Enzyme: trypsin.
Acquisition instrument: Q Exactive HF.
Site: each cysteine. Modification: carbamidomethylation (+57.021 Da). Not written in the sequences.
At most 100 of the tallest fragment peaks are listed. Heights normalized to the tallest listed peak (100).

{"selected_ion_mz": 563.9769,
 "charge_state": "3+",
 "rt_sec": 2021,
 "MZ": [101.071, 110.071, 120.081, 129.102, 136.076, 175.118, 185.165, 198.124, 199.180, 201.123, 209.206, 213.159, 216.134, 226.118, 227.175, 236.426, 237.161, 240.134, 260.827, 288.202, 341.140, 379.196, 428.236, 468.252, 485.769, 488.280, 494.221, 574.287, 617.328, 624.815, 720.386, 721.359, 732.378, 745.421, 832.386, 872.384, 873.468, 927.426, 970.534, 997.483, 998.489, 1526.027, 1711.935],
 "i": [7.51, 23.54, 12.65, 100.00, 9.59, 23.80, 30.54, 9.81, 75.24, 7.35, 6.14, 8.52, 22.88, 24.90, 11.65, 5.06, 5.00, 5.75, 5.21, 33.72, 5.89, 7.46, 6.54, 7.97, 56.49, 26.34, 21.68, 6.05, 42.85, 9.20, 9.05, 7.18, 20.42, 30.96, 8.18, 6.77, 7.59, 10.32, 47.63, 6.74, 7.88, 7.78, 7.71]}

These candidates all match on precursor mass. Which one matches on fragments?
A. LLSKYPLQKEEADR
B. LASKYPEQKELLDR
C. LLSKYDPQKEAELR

Option: C; peptide: LLSKYDPQKEAELR. Matched b and y ions by option: 4 for A, 1 for B and 12 for C.

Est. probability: 0.99
Assigned peaks: y1+ 175.118, y2+ 288.202, y4+ 488.280, y5+ 617.328, y6+ 745.421, y7+ 873.468, y8+ 970.534, y8++ 485.769, y10++ 624.815, y12++ 732.378, b2+ 227.175, b6+ 720.386, y7-H2O++ 428.236, a2+ 199.180, internal PQ-CO 198.124, internal LS 201.123, internal SK 216.134, internal PQ 226.118, internal SKY 379.196, internal SKYD 494.221, imm. Q 101.071, imm. Y 136.076